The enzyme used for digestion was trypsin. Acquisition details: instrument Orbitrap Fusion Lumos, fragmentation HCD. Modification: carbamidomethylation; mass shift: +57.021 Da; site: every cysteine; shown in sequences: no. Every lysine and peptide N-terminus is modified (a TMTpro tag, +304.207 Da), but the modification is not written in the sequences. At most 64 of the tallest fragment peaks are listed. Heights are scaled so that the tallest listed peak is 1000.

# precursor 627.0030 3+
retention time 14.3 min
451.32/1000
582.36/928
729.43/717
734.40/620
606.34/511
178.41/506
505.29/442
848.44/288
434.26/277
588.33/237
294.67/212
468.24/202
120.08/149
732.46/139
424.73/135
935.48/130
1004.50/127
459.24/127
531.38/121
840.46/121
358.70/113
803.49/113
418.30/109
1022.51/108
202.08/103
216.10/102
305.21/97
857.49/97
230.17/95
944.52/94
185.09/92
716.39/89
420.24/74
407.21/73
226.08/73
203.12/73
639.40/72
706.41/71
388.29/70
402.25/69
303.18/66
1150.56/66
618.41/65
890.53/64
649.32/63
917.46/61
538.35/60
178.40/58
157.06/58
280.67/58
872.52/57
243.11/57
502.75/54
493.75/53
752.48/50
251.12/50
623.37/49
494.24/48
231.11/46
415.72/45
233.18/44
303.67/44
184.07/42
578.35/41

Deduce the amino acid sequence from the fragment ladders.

Precursor neutral mass is 1877.987 Da (m/z 627.0030, charge state 3+).

With water plus a proton (19.018) as the starting point, the y ladder from the C-terminus reads:
y1 451.32: +432.30 = K(+304.21)
y2 582.36: +131.04 = M
y3 729.43: +147.07 = F
y4 857.49: +128.06 = Q
y5 944.52: +87.03 = S
MH+ minus the last y ion: 934.47 = a stretch that the mass alone does not identify

b ladder as read from the N-terminus, with a proton (1.007) as the base:
b1 434.26: +433.25 = E with the terminal +304.21
b2 505.29: +71.03 = A
b3 606.34: +101.05 = T
b4 734.40: +128.06 = Q
b5 848.44: +114.04 = N
b6 935.48: +87.04 = S
b7 1022.51: +87.03 = S
b8 1150.56: +128.05 = Q
From the last b ion up to MH+ less water: 710.42 = a stretch that the mass alone does not identify

It matches EATQNSSQFMK, which is 1877.980 Da by calculation.

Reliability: 99%
What each peak is: immonium F at 120.08, int NS-H2O at 184.07, int NS at 202.08, int SQ at 216.10, int QN at 243.11, intact tag at 305.21, b1 at 434.26, y1 at 451.32, b2 at 505.29, a3 at 578.35, y2 at 582.36, b3-H2O at 588.33, b3 at 606.34, a4 at 706.41, b4-H2O at 716.39, y3 at 729.43, b4 at 734.40, y4-NH3 at 840.46, b5 at 848.44, y4 at 857.49, b6-H2O at 917.46, b6 at 935.48, y5 at 944.52, b7-H2O at 1004.50, b7 at 1022.51, b8 at 1150.56